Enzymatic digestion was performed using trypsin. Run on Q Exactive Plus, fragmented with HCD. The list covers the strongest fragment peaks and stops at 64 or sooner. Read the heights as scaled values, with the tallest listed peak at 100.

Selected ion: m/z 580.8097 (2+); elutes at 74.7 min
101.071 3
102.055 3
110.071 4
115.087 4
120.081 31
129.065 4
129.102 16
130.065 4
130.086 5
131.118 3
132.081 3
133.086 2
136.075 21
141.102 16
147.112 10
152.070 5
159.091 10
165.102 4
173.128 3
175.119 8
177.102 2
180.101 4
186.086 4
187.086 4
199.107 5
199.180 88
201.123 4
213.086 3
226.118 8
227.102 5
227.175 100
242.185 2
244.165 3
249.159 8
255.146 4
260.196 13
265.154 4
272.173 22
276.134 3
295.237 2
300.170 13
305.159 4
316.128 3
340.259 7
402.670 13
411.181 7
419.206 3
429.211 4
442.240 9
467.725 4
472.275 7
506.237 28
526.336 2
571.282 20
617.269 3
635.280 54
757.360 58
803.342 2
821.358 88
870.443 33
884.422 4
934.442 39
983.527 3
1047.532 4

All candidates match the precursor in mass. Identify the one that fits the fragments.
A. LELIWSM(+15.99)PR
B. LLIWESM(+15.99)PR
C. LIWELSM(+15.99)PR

The answer is B, LLIWESM(+15.99)PR.

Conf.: 0.99
What each peak is:
  227.175 b(2)
  821.358 y(6)
  199.180 a(2)
  757.360 y(6)-CH4SO
  635.280 y(5)
  934.442 y(7)
  870.443 y(7)-CH4SO
  506.237 y(4)
  272.173 y(2)
  571.282 y(5)-CH4SO
  402.670 y(6)-NH3²⁺
  300.170 int IW
  159.091 W immonium
  442.240 y(4)-CH4SO
  175.119 y(1)
  411.181 y(6)²⁺
  340.259 b(3)
  255.146 y(2)-NH3
  1047.532 y(8)
  467.725 y(7)²⁺
  429.211 int IWE
  983.527 y(8)-CH4SO
  102.055 E immonium
  316.128 int WE
  419.206 y(3)
  617.269 y(5)-H2O
  526.336 b(4)
  803.342 y(6)-H2O